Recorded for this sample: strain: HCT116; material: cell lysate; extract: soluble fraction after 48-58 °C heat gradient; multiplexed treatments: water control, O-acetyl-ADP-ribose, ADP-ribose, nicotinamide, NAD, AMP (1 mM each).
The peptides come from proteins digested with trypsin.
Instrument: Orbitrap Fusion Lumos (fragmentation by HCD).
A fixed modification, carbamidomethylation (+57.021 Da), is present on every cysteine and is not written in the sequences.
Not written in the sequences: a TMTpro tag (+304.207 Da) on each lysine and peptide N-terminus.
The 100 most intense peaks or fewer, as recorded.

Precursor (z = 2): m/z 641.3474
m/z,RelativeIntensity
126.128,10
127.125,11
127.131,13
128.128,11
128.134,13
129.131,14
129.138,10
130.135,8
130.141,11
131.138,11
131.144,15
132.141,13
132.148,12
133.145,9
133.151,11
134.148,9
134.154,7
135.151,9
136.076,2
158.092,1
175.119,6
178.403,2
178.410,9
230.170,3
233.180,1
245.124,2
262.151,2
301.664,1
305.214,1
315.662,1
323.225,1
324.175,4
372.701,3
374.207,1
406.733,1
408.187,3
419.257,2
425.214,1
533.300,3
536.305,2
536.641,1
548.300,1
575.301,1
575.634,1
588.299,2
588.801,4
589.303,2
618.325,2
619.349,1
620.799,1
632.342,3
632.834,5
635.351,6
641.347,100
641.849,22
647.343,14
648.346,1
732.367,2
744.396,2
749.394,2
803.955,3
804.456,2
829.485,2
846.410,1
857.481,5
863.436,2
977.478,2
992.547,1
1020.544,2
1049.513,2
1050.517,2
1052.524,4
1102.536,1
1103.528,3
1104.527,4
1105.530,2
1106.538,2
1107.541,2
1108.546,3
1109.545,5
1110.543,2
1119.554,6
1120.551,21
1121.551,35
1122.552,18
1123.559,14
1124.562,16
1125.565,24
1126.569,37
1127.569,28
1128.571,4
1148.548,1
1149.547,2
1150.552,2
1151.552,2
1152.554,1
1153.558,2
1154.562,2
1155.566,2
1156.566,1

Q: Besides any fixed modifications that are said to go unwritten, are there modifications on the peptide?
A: No, none.

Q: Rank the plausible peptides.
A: NNNPLYSR
Posterior probability: 99%

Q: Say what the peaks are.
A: 175.119 = y1, 262.151 = y2, 425.214 = y3, 635.351 = y5, 749.394 = y6, 863.436 = y7, 419.257 = b1, 533.300 = b2, 647.343 = b3, 744.396 = b4, 857.481 = b5, 1020.544 = b6, 158.092 = y1-NH3, 245.124 = y2-NH3, 408.187 = y3-NH3, 618.325 = y5-NH3, 732.367 = y6-NH3, 846.410 = y7-NH3, 619.349 = a3, 829.485 = a5, 992.547 = a6, 632.342 = p-H2O^2, 632.834 = p-NH3^2, 641.347 = p^2, 374.207 = internal PLY, 136.076 = imm(Y), 305.214 = whole tag, 126.128 = reporter ion, 127.125 = reporter ion, 127.131 = reporter ion, 128.128 = reporter ion, 128.134 = reporter ion, 129.131 = reporter ion, 129.138 = reporter ion, 130.135 = reporter ion, 130.141 = reporter ion, 131.138 = reporter ion, 131.144 = reporter ion, 132.141 = reporter ion, 132.148 = reporter ion, 133.145 = reporter ion, 133.151 = reporter ion, 134.148 = reporter ion, 134.154 = reporter ion, 135.151 = reporter ion, 641.849 = p^2 iso1, 648.346 = b3 iso1

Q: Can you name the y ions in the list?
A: y1, y2, y3, y5, y6 and y7.

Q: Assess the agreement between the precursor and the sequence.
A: We calculate m/z 641.3472, so the error is +0.4 ppm.

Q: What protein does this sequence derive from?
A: Condensin-2 complex subunit H2 (NCAPH2, Q6IBW4), residues 161 to 168.